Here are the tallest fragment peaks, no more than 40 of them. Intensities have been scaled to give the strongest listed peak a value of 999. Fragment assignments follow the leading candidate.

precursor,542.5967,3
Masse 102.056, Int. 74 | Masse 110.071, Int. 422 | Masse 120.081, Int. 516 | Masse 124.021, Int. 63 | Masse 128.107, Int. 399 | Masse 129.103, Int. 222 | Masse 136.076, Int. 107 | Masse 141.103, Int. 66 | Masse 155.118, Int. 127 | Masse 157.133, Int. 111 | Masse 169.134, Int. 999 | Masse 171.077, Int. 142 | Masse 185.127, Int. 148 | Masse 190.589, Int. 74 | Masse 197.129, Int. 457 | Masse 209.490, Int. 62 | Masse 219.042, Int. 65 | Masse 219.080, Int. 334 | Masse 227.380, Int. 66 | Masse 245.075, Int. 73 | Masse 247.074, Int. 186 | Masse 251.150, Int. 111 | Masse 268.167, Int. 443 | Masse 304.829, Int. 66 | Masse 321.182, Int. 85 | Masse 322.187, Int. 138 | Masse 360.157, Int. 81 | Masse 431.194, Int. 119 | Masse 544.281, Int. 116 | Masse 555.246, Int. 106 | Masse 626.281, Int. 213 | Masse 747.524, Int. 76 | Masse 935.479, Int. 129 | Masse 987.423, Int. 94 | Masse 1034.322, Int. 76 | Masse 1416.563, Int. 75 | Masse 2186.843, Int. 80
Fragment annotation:
  321.18 y(3) +SSK
  555.25 y(5) +SM[+15.9949]
  626.28 y(6) +A
  247.07 b(2) +DM
  360.16 b(3) +L
  431.19 b(4) +A
  544.28 b(5) +L
  129.10 y(1)-H2O
  219.08 a(2)
  102.06 Imm-E
Sequence: DMLALVDELASM[+15.9949]SSK (confidence 99%)
Molecular formula: C67H116N16O26S2 | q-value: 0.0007 | Precursor neutral mass: 1624.768 Da | Residues whose order the peaks leave open: D1-M2, V6-L9, S11-M12, S13-K15

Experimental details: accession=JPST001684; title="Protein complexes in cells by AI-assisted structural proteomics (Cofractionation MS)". The sample material stems from Bacillus subtilis subsp. subtilis str. 168. Sample details: strain: 168. The sample was digested using trypsin. Measured on Q Exactive.